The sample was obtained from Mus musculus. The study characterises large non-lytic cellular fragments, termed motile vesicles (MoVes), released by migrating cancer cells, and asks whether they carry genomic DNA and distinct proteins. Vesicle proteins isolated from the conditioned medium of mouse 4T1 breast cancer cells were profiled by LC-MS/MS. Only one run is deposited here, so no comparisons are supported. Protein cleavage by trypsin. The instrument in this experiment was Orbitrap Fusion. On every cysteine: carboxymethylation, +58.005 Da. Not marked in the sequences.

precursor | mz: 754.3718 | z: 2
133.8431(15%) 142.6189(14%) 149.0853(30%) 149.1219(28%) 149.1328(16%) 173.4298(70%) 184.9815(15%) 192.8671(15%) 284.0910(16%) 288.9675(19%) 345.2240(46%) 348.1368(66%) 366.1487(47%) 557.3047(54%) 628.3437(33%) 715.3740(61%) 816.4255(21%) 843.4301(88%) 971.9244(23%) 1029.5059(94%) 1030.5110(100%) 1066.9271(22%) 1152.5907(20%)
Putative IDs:
1) MSFIWQSAPDIGR (prob. 0.99)
PTMs: none; Calculated monoisotopic mass: 1506.7289 Da; Error: +0.1 ppm; Explained intensity: 65%; Backbone bonds with an ion: 7 of 12; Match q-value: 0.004; Order not shown by the fragments: M1-F3, P9-D10, I11-R13
Annotation: 345.2240 -> y3, 348.1368 -> b3-18, 366.1487 -> b3, 557.3047 -> y5, 628.3437 -> y6, 715.3740 -> y7, 843.4301 -> y8, 1029.5059 -> y9, 1030.5110 -> y9 13C